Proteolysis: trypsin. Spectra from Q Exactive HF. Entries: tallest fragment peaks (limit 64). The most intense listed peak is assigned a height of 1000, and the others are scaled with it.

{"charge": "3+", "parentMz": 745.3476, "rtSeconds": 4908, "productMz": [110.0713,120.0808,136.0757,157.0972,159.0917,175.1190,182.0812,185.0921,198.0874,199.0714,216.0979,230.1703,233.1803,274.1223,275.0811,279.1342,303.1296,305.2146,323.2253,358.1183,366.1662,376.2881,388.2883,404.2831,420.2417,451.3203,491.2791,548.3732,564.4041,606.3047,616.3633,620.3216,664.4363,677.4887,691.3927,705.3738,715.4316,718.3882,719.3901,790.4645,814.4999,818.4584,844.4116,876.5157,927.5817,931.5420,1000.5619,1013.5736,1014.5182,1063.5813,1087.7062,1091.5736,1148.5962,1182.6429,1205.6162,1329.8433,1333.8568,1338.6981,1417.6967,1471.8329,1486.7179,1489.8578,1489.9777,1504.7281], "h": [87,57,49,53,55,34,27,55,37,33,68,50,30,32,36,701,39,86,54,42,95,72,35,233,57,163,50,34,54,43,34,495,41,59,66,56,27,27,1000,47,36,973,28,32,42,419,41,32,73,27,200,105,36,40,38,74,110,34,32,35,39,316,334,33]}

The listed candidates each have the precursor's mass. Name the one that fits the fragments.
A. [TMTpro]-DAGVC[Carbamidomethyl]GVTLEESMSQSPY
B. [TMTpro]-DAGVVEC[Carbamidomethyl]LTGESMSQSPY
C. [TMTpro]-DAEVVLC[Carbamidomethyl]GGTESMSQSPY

Candidate C: [TMTpro]-DAEVVLC[Carbamidomethyl]GGTESMSQSPY. How many b and y ions match? 5 for A, 6 for B and 12 for C.

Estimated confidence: 0.99
Fragment matches: 719.3901 (b4), 818.4584 (b5), 279.1342 (y2), 620.3216 (b3), 931.5420 (b6), 1091.5736 (b7), 366.1662 (y3), 305.2146 (intact tag), 216.0979 (int(SQ)), 691.3927 (a4), 420.2417 (b1), 185.0921 (int(SP)), 157.0972 (int(SP-CO)), 491.2791 (b2), 136.0757 (imm. Y), 790.4645 (a5), 303.1296 (int(SQS)), 1205.6162 (b9), 198.0874 (int(SQ-H2O)), 1148.5962 (b8), 275.0811 (int(C[Carbamidomethyl]GG)), 1504.7281 (b12-H2O), 1417.6967 (b11-H2O), 274.1223 (int(LC[Carbamidomethyl])), 182.0812 (y1), 1063.5813 (a7)